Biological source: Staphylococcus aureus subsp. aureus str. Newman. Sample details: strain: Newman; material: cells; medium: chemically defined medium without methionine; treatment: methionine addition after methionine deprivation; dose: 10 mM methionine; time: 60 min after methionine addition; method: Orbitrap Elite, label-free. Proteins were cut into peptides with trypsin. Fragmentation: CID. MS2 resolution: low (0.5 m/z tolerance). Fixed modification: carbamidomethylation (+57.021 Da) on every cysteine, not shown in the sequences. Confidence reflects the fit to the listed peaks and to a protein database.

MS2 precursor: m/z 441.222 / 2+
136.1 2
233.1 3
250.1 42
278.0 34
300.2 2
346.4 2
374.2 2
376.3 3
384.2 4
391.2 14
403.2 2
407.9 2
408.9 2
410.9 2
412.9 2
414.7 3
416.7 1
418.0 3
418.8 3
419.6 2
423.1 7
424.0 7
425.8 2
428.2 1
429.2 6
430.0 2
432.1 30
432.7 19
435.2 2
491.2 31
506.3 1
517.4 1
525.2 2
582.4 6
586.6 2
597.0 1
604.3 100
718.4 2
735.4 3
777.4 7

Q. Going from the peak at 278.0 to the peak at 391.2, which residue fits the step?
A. Spacing 113.2 -> leucine or isoleucine (L/I), residue mass 113.1.

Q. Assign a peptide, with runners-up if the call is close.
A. NYLDKTQ
Match confidence: 99%

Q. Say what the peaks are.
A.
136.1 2 imm. Y
233.1 3 unknown
250.1 42 a2
278.0 34 b2
300.2 2 unknown
346.4 2 unknown
374.2 2 b3-17
376.3 3 y3
384.2 4 y6^2
391.2 14 b3
403.2 2 unknown
407.9 2 unknown
408.9 2 unknown
410.9 2 unknown
412.9 2 unknown
414.7 3 unknown
416.7 1 unknown
418.0 3 unknown
418.8 3 unknown
419.6 2 unknown
423.1 7 unknown
424.0 7 unknown
425.8 2 unknown
428.2 1 unknown
429.2 6 unknown
430.0 2 unknown
432.1 30 precursor-18^2
432.7 19 unknown
435.2 2 unknown
491.2 31 y4
506.3 1 unknown
517.4 1 unknown
525.2 2 unknown
582.4 6 unknown
586.6 2 unknown
597.0 1 unknown
604.3 100 y5
718.4 2 b6-17
735.4 3 b6
777.4 7 unknown

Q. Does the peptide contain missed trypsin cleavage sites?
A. 1: after K5.